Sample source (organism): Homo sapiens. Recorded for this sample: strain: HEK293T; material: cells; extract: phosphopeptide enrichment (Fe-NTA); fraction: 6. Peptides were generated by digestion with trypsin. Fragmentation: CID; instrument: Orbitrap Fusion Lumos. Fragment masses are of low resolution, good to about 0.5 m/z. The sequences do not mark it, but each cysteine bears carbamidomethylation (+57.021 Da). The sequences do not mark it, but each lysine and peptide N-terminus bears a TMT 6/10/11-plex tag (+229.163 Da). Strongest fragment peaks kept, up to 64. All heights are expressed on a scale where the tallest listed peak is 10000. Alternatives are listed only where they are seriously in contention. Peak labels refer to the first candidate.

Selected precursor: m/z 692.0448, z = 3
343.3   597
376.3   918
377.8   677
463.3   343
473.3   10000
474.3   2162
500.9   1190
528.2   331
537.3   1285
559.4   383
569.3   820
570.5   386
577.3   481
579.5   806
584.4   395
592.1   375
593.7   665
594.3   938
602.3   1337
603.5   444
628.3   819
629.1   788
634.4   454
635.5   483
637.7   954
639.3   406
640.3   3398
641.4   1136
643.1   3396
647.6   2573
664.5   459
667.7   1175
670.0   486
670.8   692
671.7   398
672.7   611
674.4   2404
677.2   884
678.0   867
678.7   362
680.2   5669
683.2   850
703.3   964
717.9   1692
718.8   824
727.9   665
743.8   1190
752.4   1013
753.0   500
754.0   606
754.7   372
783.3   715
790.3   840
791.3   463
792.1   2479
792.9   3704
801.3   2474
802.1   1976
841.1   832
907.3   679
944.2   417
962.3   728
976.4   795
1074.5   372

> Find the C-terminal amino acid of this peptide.
Lysine (K).

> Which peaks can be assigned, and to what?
{"y1+": 376.3, "y2+": 473.3, "y3+": 602.3, "y4+": 703.3, "y5+": 790.3, "y7++": 500.9, "y11++": 717.9, "b1+": 343.3, "b3+": 569.3, "b4+": 640.3, "b8+": 1074.5, "b10++": 643.1, "y9-H3PO4++": 592.1, "b9-H3PO4++": 537.3, "b9-H2O++": 577.3, "b10-H3PO4++": 594.3, "b11-H3PO4++": 637.7, "b13-H3PO4++": 752.4, "b13-H2O++": 792.9, "b14-H2O++": 841.1, "b13++ or b14-H3PO4++": 801.3, "y2+ M+1": 474.3, "b4+ M+1": 641.4, "y5+ M+1": 791.3}

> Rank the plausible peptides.
1. LPEAPGLS(+79.97)PLSTEPK: near certain, 99%

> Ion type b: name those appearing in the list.
b1, b3, b4, b8 and b10.